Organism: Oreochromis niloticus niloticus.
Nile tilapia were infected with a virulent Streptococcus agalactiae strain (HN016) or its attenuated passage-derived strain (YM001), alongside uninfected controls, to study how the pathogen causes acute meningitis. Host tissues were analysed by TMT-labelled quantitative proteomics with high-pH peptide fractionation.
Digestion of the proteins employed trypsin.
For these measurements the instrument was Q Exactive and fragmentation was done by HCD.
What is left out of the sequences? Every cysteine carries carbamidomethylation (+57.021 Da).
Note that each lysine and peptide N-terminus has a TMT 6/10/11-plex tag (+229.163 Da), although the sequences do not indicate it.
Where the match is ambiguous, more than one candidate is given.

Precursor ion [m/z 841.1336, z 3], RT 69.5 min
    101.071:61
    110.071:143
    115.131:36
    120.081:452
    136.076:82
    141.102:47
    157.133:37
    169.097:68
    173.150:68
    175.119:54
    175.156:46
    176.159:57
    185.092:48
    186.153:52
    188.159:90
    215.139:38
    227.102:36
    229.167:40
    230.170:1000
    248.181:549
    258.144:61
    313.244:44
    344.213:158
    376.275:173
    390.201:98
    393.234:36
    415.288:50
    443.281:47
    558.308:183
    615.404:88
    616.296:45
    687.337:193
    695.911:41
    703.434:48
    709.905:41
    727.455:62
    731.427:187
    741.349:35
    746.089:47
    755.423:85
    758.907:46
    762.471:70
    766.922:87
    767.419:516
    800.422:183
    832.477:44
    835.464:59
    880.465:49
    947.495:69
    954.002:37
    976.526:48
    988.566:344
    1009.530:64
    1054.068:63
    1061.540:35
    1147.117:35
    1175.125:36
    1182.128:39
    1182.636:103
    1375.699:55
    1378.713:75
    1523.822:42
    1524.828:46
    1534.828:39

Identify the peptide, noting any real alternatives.
- NVDELFNKDPEFKPAA	0.99

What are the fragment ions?
230.170 is tag ion, 767.419 is b9^2+, 120.081 is immonium F, 988.566 is y7, 731.427 is int. PEFK, 558.308 is b3, 344.213 is b1, 390.201 is int. ELF, 615.404 is y4, 762.471 is y5, 947.495 is b6, 258.144 is y3, 835.464 is precursor-NH3^3+, 415.288 is a2, 880.465 is b11^2+, 443.281 is b2, 758.907 is b9-NH3^2+, 709.905 is b8^2+, 954.002 is b12^2+, 1061.540 is b7